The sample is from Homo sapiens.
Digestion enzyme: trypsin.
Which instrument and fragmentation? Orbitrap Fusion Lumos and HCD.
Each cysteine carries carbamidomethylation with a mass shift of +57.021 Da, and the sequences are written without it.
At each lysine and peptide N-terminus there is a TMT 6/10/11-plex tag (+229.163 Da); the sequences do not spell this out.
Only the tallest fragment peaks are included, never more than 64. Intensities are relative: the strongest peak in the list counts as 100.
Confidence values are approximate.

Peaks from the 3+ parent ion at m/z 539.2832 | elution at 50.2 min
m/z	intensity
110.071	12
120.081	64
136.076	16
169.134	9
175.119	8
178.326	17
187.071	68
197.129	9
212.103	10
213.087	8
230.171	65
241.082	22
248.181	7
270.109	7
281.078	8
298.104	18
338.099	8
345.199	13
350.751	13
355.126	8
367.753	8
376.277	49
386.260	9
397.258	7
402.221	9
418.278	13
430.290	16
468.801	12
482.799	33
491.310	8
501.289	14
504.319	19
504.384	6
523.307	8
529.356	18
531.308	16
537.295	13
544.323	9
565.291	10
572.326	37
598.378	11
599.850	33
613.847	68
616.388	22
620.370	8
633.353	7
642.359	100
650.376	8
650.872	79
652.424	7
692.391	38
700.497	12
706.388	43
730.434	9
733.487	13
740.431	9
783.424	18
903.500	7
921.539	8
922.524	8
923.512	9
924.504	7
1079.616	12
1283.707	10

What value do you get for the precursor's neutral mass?
From (m/z − 1.00728) × 3 we get 1614.828 Da.

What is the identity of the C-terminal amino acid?
Glycine (G).

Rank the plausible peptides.
KFTEDFGQEG
Certainty: very strong, 99%
Close rivals: nothing close

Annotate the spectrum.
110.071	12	unassigned
120.081	64	Imm-F
136.076	16	unassigned
169.134	9	unassigned
175.119	8	unassigned
178.326	17	unassigned
187.071	68	y2-H2O
197.129	9	unassigned
212.103	10	unassigned
213.087	8	unassigned
230.171	65	tag ion
241.082	22	unassigned
248.181	7	unassigned
270.109	7	unassigned
281.078	8	unassigned
298.104	18	unassigned
338.099	8	unassigned
345.199	13	unassigned
350.751	13	unassigned
355.126	8	unassigned
367.753	8	b2++
376.277	49	unassigned
386.260	9	unassigned
397.258	7	unassigned
402.221	9	unassigned
418.278	13	b3++
430.290	16	unassigned
468.801	12	unassigned
482.799	33	b4++
491.310	8	unassigned
501.289	14	unassigned
504.319	19	unassigned
504.384	6	unassigned
523.307	8	unassigned
529.356	18	unassigned
531.308	16	b5-H2O++
537.295	13	unassigned
544.323	9	unassigned
565.291	10	unassigned
572.326	37	unassigned
598.378	11	unassigned
599.850	33	unassigned
613.847	68	b6++
616.388	22	unassigned
620.370	8	unassigned
633.353	7	b7-H2O++
642.359	100	b7++
650.376	8	unassigned
650.872	79	unassigned
652.424	7	unassigned
692.391	38	unassigned
700.497	12	unassigned
706.388	43	b8++
730.434	9	unassigned
733.487	13	unassigned
740.431	9	unassigned
783.424	18	unassigned
903.500	7	unassigned
921.539	8	unassigned
922.524	8	unassigned
923.512	9	unassigned
924.504	7	unassigned
1079.616	12	b5
1283.707	10	b7

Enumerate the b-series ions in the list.
b2, b3, b4, b5, b6, b7 and b8.

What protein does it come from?
Vacuolar protein sorting-associated protein 4B (VPS4B, O75351), residues 435 to 444.